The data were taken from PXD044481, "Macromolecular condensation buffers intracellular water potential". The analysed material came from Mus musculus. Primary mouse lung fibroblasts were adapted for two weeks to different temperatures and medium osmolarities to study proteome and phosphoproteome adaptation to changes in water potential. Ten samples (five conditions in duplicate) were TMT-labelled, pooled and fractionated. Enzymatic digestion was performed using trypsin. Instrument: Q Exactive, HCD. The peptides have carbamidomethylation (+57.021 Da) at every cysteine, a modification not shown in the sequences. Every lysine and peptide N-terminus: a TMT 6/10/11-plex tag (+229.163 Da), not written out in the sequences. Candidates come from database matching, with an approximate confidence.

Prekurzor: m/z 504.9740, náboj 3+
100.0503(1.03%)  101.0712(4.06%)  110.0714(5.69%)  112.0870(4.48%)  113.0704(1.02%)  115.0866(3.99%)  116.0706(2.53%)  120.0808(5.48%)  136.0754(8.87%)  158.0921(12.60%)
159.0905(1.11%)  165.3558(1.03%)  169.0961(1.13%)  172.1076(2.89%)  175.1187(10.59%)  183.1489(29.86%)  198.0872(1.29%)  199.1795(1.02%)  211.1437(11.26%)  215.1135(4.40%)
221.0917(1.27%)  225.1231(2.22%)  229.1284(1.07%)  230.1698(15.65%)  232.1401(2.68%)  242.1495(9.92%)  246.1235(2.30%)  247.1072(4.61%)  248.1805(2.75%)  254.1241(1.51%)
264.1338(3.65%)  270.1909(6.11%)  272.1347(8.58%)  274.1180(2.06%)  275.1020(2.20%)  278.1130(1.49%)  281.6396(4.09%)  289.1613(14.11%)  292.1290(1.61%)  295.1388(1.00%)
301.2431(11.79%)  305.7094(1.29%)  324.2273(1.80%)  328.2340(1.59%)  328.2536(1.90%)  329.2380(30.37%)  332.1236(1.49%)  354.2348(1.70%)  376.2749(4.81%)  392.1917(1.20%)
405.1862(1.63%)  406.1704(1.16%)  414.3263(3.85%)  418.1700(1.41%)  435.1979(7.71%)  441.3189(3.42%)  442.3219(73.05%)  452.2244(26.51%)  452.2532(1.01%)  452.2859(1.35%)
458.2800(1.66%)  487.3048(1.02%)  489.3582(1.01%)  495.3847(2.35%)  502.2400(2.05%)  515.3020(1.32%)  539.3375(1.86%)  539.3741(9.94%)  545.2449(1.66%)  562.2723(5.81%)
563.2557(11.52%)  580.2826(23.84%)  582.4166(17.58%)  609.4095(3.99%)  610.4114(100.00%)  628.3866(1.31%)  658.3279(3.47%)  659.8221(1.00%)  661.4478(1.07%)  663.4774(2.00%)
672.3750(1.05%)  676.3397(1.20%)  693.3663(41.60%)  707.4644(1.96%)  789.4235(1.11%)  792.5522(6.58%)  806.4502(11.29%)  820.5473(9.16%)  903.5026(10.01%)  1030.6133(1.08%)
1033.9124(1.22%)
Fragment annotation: 175.1187 [y1 +R]; 232.1401 [y2 +G]; 289.1613 [y3 +G]; 452.2244 [y4 +Y]; 580.2826 [y5 +Q]; 693.3663 [y6 +L]; 806.4502 [y7 +I]; 903.5026 [y8 +P]; 452.2532 [y8(2+)]; 329.2380 [b1 +V]; 442.3219 [b2 +L]; 539.3741 [b3 +P]; 610.4114 [b4 +A]; 707.4644 [b5 +P]; 820.5473 [b6 +I]; 158.0921 [y1-NH3]; 215.1135 [y2-NH3]; 272.1347 [y3-NH3]; 435.1979 [y4-NH3]; 563.2557 [y5-NH3]; 676.3397 [y6-NH3]; 789.4235 [y7-NH3]; 301.2431 [a1]; 414.3263 [a2]; 582.4166 [a4]; 792.5522 [a6]; 169.0961 [internal PA]; 183.1489 [internal LP-CO]; 211.1437 [internal LP]; 221.0917 [internal YG]; 242.1495 [internal LQ]; 264.1338 [internal QY-CO]; 278.1130 [internal YGG]; 292.1290 [internal QY]; 324.2273 [internal PIL]; 406.1704 [internal QYGG]; 452.2859 [internal PILQ]; 672.3750 [internal PILQYG]; 101.0712 [imm. Q]; 112.0870 [imm. R-NH3]; 136.0754 [imm. Y]; 230.1698 [whole tag]
Ranking:
1) VLPAPILQYGGR (secure, 99%)
PTMs: only the fixed ones | Explained intensity: 83% | Bonds covered: 11 of 11 | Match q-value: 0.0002 | From protein: Protein argonaute-1 (Ago1, Q8CJG1) | Location: 410-421 | Observed mass: 1511.900 Da | Residues the ladder does not order: none